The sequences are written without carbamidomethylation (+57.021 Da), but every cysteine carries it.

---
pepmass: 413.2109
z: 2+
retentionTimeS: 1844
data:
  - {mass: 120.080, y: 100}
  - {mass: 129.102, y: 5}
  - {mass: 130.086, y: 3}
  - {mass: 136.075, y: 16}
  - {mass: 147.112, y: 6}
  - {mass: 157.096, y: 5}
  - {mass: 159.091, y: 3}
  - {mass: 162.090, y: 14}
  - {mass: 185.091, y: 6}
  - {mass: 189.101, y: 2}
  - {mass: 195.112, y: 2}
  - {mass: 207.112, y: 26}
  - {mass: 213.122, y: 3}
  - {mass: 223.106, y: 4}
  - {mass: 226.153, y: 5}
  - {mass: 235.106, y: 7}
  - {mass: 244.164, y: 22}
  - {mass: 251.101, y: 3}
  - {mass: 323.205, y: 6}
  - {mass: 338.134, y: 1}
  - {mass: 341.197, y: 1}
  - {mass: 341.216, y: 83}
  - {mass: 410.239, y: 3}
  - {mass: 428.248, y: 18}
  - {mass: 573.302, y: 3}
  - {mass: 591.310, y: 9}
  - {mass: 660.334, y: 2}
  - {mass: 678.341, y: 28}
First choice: FSYSPPK - near certain, 99%
PTMs: none
Molecular formula: C40H56N8O11
Monoisotopic mass: 824.4069 Da
Intensity explained: 94%
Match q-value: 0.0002
Assignments:
120.080,imm F
341.216,y(3)
678.341,y(6)
207.112,a(2)
244.164,y(2)
428.248,y(4)
136.075,imm Y
591.310,y(5)
235.106,b(2)
147.112,y(1)
323.205,y(3)-H2O
185.091,int SP
157.096,int SP-CO
226.153,y(2)-H2O
129.102,y(1)-H2O
223.106,int SY-CO
130.086,y(1)-NH3
573.302,y(5)-H2O
251.101,int SY
410.239,y(4)-H2O
660.334,y(6)-H2O
195.112,int PP
338.134,int SYS

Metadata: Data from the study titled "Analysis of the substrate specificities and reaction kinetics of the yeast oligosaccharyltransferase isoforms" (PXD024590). The sample material stems from Saccharomyces cerevisiae. Recorded for this sample: strain: BY4742 derivative; material: purified oligosaccharyltransferase complex; genotype: OST3 complex only (ost6 deletion, OST3 overexpression, OST4-1D4 tag); extract: tryptic peptides, EndoH deglycosylated. The peptides result from digestion with trypsin. Data were collected with HCD fragmentation on Q Exactive.